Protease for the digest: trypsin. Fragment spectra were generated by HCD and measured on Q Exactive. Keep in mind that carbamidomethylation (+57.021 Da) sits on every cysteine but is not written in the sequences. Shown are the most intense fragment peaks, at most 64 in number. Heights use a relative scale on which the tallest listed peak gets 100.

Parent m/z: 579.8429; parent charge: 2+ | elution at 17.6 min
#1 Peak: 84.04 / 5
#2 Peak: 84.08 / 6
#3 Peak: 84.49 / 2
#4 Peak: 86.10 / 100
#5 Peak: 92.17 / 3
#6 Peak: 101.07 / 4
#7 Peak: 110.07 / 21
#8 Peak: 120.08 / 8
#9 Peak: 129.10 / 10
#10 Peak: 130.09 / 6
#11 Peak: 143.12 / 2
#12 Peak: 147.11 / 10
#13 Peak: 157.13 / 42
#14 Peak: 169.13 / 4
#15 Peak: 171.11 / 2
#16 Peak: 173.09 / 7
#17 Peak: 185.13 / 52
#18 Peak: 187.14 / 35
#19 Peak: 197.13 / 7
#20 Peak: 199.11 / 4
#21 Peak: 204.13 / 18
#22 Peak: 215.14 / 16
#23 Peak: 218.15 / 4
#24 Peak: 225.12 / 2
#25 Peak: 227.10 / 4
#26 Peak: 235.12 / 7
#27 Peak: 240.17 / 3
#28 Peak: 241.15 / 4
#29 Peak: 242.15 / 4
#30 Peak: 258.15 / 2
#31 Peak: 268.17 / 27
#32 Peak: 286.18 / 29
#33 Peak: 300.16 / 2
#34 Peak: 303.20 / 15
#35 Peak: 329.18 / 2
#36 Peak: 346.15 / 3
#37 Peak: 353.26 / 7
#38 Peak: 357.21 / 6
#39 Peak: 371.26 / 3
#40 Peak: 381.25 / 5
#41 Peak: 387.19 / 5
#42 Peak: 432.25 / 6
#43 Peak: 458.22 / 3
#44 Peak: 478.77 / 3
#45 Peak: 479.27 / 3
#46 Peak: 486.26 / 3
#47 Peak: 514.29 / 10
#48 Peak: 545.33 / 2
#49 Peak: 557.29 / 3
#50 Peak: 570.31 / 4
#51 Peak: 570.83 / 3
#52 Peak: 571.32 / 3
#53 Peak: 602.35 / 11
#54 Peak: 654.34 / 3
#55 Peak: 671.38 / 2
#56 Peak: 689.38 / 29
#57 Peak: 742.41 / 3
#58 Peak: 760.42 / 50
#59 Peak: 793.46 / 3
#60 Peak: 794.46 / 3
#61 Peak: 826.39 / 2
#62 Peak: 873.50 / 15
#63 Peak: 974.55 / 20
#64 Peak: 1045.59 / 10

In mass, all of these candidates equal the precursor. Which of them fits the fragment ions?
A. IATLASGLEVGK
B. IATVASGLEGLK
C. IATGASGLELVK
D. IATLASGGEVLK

A - IATLASGLEVGK.

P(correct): 99%
Marked peaks:
ion	m/z
imm(E-H2O)	84.04
imm(K-NH3)	84.08
imm(L/I)	86.10
y1-H2O	129.10
y1-NH3	130.09
internal GL-CO	143.12
y1	147.11
a2	157.13
internal GL	171.11
internal AT	173.09
b2	185.13
internal TL-CO	187.14
internal TL-H2O	197.13
y2	204.13
internal TL	215.14
internal SGL	258.15
b3-H2O	268.17
b3	286.18
internal GLE	300.16
y3	303.20
internal LASG	329.18
internal ATLA	357.21
b4-H2O	381.25
internal SGLE	387.19
y4	432.25
y10-H2O++	478.77
y10-NH3++	479.27
y11-H2O++	514.29
y5	545.33
y6	602.35
y7-H2O	671.38
y7	689.38
y8-H2O	742.41
y8	760.42
y9	873.50
y10	974.55
y11	1045.59